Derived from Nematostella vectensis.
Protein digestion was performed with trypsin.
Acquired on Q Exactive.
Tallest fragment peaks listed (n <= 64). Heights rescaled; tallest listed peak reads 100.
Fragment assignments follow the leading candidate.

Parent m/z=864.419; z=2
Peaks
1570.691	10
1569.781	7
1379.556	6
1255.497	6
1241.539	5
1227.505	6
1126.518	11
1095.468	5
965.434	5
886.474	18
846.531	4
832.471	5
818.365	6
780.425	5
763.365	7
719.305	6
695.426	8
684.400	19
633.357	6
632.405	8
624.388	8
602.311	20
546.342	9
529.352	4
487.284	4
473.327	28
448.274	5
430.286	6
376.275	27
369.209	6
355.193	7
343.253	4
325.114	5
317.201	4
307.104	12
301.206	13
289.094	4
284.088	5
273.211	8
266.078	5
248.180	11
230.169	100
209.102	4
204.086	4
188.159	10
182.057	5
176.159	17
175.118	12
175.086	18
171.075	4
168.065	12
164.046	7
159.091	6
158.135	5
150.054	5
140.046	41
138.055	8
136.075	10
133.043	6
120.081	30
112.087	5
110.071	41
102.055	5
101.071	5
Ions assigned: 102.055 = E immonium, 120.081 = F immonium, 133.043 = C(cam) immonium, 159.091 = W immonium, 230.169 = whole tag, 273.211 = a1, 301.206 = b1, 376.275 = y1, 473.327 = y2, 487.284 = b2, 602.311 = b3, 633.357 = y3, 780.425 = y4, 1095.468 = b7, 1126.518 = y7, 1227.505 = a8, 1241.539 = y8, 1255.497 = b8
Match: [TMT6plex]-AWN[Deamidated]GC[Carbamidomethyl]EFC[Carbamidomethyl]PK[TMT6plex], near certain, 99%
Mods: a TMT 6/10/11-plex tag on the N-terminus, deamidation on N3, carbamidomethylation on C5, carbamidomethylation on C8 and a TMT 6/10/11-plex tag on K10
Molecular formula: C71[13C]8H116N16[15N]2O21S2
Theoretical neutral mass: 1726.8213 Da
Intensity explained: 41%
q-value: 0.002
Source protein: Uncharacterized protein (NEMVEDRAFT_v1g112718, A7SBZ0)
Organism: Nematostella vectensis
Observed mass: 1726.823 Da
Stretches of unproven order: G4-E6